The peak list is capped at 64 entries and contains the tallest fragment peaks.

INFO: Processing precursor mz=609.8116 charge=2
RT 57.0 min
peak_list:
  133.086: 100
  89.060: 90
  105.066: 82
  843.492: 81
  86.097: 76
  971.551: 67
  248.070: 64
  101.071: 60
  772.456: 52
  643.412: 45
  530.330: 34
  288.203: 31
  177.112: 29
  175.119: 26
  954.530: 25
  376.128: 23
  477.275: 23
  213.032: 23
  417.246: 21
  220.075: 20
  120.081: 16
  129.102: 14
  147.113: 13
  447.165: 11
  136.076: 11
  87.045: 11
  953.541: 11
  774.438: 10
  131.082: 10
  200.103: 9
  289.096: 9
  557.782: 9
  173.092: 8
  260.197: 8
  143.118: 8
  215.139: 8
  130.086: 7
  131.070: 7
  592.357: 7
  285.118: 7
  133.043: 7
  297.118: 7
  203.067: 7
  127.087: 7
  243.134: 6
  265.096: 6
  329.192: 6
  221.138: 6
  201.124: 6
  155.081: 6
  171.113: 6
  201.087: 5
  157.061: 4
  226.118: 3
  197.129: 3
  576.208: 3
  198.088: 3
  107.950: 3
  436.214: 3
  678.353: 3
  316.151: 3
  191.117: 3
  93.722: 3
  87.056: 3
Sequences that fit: {"SC[+57.0215]QAEIIELR": "near certain, 99%"}
Modifications: carbamidomethylation on C2 | Formula: C50H87N15O18S | Monoisotopic mass: 1217.6074 Da | Precursor error: +1.0 ppm | Backbone bonds with an ion: 8 of 9 | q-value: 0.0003 | Observed mass: 1217.609 Da | Specificity: one end was not made by the enzyme
Identified fragments: 175.119 -> y1; 288.203 -> y2; 417.246 -> y3; 530.330 -> y4; 643.412 -> y5; 772.456 -> y6; 843.492 -> y7; 971.551 -> y8; 248.070 -> b2; 376.128 -> b3; 447.165 -> b4; 576.208 -> b5; 953.541 -> y8-H2O; 954.530 -> y8-NH3; 477.275 -> y8-H2O^2; 557.782 -> y9-NH3^2; 220.075 -> a2; 173.092 -> int. AE-CO; 200.103 -> int. QA; 201.087 -> int. AE; 215.139 -> int. EI-CO; 243.134 -> int. EI; 289.096 -> int. C[+57.0215]Q; 86.097 -> imm. L/I; 101.071 -> imm. Q; 133.043 -> imm. C(cam)

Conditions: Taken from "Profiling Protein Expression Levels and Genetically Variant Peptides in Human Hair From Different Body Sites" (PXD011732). The sample was obtained from Homo sapiens. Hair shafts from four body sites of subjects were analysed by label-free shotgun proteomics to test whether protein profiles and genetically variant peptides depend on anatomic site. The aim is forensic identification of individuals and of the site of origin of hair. The proteins underwent trypsin digestion. For these measurements the instrument was Q Exactive and fragmentation was done by HCD.